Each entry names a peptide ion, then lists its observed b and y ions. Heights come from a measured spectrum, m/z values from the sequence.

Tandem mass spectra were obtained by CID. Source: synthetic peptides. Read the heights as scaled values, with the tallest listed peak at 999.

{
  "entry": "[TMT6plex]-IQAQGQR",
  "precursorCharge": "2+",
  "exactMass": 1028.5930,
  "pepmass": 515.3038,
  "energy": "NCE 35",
  "peak_mz": [175.119, 244.632, 280.151, 303.178, 343.254, 344.180, 360.199, 471.313, 488.258, 542.350, 559.295, 670.409, 687.353, 727.430, 855.489],
  "RelativeIntensity": [256, 26, 38, 90, 538, 102, 166, 768, 346, 448, 346, 999, 922, 333, 602],
  "assignment": ["y1", "y4^2", "y5^2", "y2", "b1", "y6^2", "y3", "b2", "y4", "b3", "y5", "b4", "y6", "b5", "b6"]
}

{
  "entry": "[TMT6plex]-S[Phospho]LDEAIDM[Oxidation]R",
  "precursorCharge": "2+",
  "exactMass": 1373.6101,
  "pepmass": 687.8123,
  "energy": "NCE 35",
  "peak_mz": [322.154, 375.676, 397.169, 433.190, 437.181, 489.732, 550.265, 621.302, 625.280, 750.345, 754.322, 825.359, 865.372, 938.443, 978.456, 1053.470, 1200.506],
  "RelativeIntensity": [749, 30, 80, 40, 80, 100, 60, 230, 669, 370, 160, 70, 80, 160, 120, 999, 50],
  "assignment": ["y2", "y6^2", "b1", "y7^2", "y3", "y8^2", "y4", "y5", "b3", "y6", "b4", "b5", "y7", "b6", "y8", "b7", "b8"]
}

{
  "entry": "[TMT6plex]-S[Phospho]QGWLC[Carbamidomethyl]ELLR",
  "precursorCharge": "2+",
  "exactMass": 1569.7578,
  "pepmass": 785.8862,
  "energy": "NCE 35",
  "peak_mz": [288.203, 345.684, 397.169, 401.287, 402.226, 495.266, 523.776, 525.227, 530.330, 582.249, 587.805, 690.360, 768.328, 803.444, 881.412, 989.524, 1041.443, 1046.545, 1170.485, 1174.604, 1283.569, 1396.653],
  "RelativeIntensity": [80, 60, 380, 500, 90, 50, 10, 90, 260, 230, 40, 819, 999, 699, 420, 420, 130, 709, 350, 839, 180, 350],
  "assignment": ["y2", "y5^2", "b1", "y3", "y6^2", "y7^2", "y8^2", "b2", "y4", "b3", "y9^2", "y5", "b4", "y6", "b5", "y7", "b6", "y8", "b7", "y9", "b8", "b9"]
}

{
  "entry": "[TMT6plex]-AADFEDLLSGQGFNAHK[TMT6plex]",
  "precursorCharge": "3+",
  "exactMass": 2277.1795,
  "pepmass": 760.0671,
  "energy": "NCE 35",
  "peak_mz": [257.171, 292.690, 301.207, 349.711, 372.244, 376.276, 423.245, 451.756, 487.271, 513.335, 515.785, 544.296, 584.372, 587.812, 634.340, 644.354, 698.415, 700.896, 763.382, 845.483, 878.409, 896.465, 902.505, 951.963, 953.978, 989.497, 991.493, 1030.563, 1087.585, 1104.578, 1174.617, 1191.609, 1248.631, 1287.701, 1376.690, 1433.711, 1580.779, 1765.859],
  "RelativeIntensity": [110, 30, 30, 100, 30, 480, 100, 200, 390, 639, 50, 190, 360, 340, 140, 180, 460, 190, 50, 200, 999, 230, 410, 190, 60, 10, 609, 60, 140, 480, 280, 170, 100, 20, 100, 30, 20, 20],
  "assignment": ["y2^2", "y3^2", "b1", "y4^2", "b2", "y1", "y5^2", "y6^2", "b3", "y2", "y7^2", "y8^2", "y3", "y9^2", "b4", "y10^2", "y4", "y11^2", "b5", "y5", "b6", "y14^2", "y6", "b16^2", "y15^2", "y16^2", "b7", "y7", "y8", "b8", "y9", "b9", "b10", "y10", "b11", "b12", "b13", "b15"]
}

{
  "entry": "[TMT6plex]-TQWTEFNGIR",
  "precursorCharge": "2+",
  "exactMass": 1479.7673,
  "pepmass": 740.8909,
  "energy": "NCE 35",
  "peak_mz": [288.203, 303.672, 331.218, 345.224, 459.276, 575.786, 606.336, 645.356, 735.378, 746.403, 836.426, 875.446, 1022.514, 1136.557, 1150.564, 1193.579, 1306.663],
  "RelativeIntensity": [30, 100, 220, 80, 450, 20, 939, 380, 30, 180, 460, 999, 819, 250, 420, 360, 300],
  "assignment": ["y2", "y5^2", "b1", "y3", "b2", "y9^2", "y5", "b3", "y6", "b4", "y7", "b5", "b6", "b7", "y9", "b8", "b9"]
}

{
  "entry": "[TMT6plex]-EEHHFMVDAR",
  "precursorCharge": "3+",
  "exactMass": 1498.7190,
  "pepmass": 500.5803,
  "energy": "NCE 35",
  "peak_mz": [175.119, 246.156, 359.213, 381.690, 438.213, 455.224, 460.251, 488.255, 506.743, 520.745, 570.279, 571.264, 591.292, 625.314, 627.792, 738.360, 762.373],
  "RelativeIntensity": [10, 380, 30, 140, 80, 160, 20, 80, 20, 40, 40, 20, 100, 180, 999, 120, 30],
  "assignment": ["y1", "y2", "b1", "b4^2", "y7^2", "b5^2", "y4", "b2", "y8^2", "b6^2", "b7^2", "y9^2", "y5", "b3", "b8^2", "y6", "b4"]
}

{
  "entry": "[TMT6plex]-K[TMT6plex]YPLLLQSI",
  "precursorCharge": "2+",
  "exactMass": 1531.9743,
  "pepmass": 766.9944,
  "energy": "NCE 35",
  "peak_mz": [347.193, 460.277, 480.818, 537.360, 587.428, 593.902, 657.931, 686.445, 701.447, 750.491, 783.497, 946.561, 960.628, 1073.712, 1186.796, 1314.855],
  "RelativeIntensity": [20, 10, 220, 549, 100, 719, 999, 30, 509, 140, 40, 40, 80, 160, 200, 20],
  "assignment": ["y3", "y4", "b4^2", "b5^2", "b1", "b6^2", "b7^2", "y6", "b8^2", "b2", "y7", "y8", "b4", "b5", "b6", "b7"]
}

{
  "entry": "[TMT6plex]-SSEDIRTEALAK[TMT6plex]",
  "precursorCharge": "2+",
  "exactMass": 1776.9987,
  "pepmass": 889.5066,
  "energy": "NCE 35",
  "peak_mz": [317.202, 376.276, 404.234, 447.313, 509.772, 533.277, 560.397, 565.858, 609.812, 623.372, 631.434, 648.304, 666.354, 687.893, 701.872, 731.409, 760.477, 761.388, 861.524, 917.489, 1017.625, 1018.537, 1130.709, 1147.579, 1218.616, 1245.736, 1331.700, 1374.779, 1402.738, 1461.811],
  "RelativeIntensity": [20, 150, 20, 120, 20, 60, 40, 999, 10, 80, 220, 819, 40, 70, 50, 30, 70, 70, 160, 40, 40, 60, 769, 160, 30, 70, 70, 10, 90, 20],
  "assignment": ["b1", "y1", "b2", "y2", "b7^2", "b3", "y3", "y8^2", "b9^2", "y9^2", "y4", "b4", "b10^2", "y10^2", "b11^2", "y11^2", "y5", "b5", "y6", "b6", "y7", "b7", "y8", "b8", "b9", "y9", "b10", "y10", "b11", "y11"]
}

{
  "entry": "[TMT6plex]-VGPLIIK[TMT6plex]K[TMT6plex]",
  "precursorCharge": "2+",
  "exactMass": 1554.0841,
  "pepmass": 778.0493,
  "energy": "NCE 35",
  "peak_mz": [329.239, 376.276, 386.260, 480.355, 483.313, 536.897, 585.423, 590.415, 596.397, 613.934, 709.481, 733.534, 822.565, 846.618, 959.702, 1072.786, 1169.839, 1179.823, 1226.860],
  "RelativeIntensity": [370, 410, 210, 50, 30, 20, 200, 290, 260, 889, 430, 549, 250, 609, 290, 100, 400, 290, 999],
  "assignment": ["b1", "y1", "b2", "y4^2", "b3", "y5^2", "y6^2", "b7^2", "b4", "y7^2", "b5", "y2", "b6", "y3", "y4", "y5", "y6", "b7", "y7"]
}

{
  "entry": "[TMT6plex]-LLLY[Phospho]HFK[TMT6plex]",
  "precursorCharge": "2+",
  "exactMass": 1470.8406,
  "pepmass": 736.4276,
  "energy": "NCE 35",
  "peak_mz": [343.254, 376.276, 452.220, 456.338, 475.259, 508.762, 523.344, 565.304, 569.422, 660.403, 812.452, 903.433, 949.511, 1016.517, 1096.579, 1129.601],
  "RelativeIntensity": [789, 549, 20, 899, 30, 60, 589, 180, 669, 619, 440, 549, 400, 929, 360, 999],
  "assignment": ["b1", "y1", "y4^2", "b2", "b5^2", "y5^2", "y2", "y6^2", "b3", "y3", "b4", "y4", "b5", "y5", "b6", "y6"]
}